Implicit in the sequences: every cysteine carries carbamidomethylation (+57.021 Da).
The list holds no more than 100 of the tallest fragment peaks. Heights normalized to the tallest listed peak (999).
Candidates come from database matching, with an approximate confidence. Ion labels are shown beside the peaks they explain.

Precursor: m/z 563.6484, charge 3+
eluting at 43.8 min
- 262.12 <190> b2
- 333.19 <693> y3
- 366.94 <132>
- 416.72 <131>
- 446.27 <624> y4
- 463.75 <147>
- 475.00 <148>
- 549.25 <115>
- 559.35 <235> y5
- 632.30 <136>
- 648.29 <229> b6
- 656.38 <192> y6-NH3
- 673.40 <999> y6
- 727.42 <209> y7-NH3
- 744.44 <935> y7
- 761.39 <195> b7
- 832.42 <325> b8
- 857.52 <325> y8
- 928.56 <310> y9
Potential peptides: {"FNAESVLALANLLGTR": "99%"}
Chemical formula: C75H125N21O23 | Calculated mass: 1687.9257 Da | Backbone bonds with an ion: 9 of 15 | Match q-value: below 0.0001 | Neutral mass: 1687.923 Da | Order not fixed by the main ion series: F1-N2, A3-V6, G14-R16

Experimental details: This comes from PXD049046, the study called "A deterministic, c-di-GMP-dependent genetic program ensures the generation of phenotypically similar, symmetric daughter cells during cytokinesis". The analysed material came from Myxococcus xanthus. Experimental condition: material: cells; treatment: biotin 100 µM and cephalexin 35 µg/ml; time: 4 h; medium: 1% CTT liquid medium; extract: streptavidin enrichment of biotinylated proteins, on-bead tryptic digest. Proteolysis: trypsin. Setup: Orbitrap Exploris 480, HCD.